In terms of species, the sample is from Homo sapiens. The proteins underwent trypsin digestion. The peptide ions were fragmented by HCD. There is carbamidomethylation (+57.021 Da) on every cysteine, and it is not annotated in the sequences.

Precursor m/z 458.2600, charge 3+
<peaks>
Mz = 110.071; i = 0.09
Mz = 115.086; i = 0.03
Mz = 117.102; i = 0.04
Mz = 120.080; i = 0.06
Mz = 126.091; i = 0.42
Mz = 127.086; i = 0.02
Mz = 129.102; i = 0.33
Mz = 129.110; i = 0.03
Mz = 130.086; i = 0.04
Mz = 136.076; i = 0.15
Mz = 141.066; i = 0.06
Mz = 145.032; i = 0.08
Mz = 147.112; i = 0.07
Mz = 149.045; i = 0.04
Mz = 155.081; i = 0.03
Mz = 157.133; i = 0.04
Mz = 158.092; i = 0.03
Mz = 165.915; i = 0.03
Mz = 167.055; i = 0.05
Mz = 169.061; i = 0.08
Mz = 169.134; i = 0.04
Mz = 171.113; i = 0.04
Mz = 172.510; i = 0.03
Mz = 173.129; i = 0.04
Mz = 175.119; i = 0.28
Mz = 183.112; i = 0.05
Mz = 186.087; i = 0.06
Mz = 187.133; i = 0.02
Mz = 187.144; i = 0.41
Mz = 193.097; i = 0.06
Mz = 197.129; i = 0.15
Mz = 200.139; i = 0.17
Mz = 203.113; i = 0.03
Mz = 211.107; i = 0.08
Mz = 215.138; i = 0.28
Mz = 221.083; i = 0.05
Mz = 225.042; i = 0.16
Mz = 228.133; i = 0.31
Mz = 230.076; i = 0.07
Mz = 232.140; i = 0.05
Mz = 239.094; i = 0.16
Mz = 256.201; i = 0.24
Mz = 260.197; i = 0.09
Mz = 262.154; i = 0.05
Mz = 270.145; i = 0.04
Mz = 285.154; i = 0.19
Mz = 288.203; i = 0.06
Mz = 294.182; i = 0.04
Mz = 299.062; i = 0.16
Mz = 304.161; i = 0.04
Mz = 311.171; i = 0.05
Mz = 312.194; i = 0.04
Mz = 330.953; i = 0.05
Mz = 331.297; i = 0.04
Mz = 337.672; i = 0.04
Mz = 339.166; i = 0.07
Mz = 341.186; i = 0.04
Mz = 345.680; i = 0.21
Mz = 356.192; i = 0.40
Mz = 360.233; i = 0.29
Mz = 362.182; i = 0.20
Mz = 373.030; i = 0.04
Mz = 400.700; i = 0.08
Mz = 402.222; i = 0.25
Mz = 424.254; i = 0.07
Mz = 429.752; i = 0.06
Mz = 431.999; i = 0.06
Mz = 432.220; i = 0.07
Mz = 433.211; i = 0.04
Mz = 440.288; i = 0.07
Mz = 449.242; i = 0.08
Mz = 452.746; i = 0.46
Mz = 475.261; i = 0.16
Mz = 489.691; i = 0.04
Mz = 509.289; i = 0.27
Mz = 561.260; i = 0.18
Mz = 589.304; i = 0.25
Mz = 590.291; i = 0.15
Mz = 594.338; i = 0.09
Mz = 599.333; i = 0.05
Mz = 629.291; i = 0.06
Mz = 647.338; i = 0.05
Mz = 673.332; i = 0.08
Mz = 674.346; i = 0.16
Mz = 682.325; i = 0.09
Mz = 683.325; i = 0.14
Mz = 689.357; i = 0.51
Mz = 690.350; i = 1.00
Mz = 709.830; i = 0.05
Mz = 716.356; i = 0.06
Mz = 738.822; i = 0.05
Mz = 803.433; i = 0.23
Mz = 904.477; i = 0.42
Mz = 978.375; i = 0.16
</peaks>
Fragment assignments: y1 at 175.12 | y2 at 232.14 | y3 at 360.23 | y4 at 475.26 | y5 at 589.30 | y6 at 690.35 | y6^2+ at 345.68 | y7 at 803.43 | y7^2+ at 402.22 | y8 at 904.48 | y8^2+ at 452.75 | y9^2+ at 509.29 | y10^2+ at 594.34 | b2 at 186.09 | b3 at 356.19 | y6-NH3 at 673.33 | b2-NH3 at 169.06 | b3-NH3 at 339.17 | a2 at 158.09 | imm(K(ac)-NH3) at 126.09
What it could be: {"ANK[Acetyl]ITITNDKGR": "65%", "[Acetyl]-ANKITITNDKGR": "20%"}
Localization is not certain.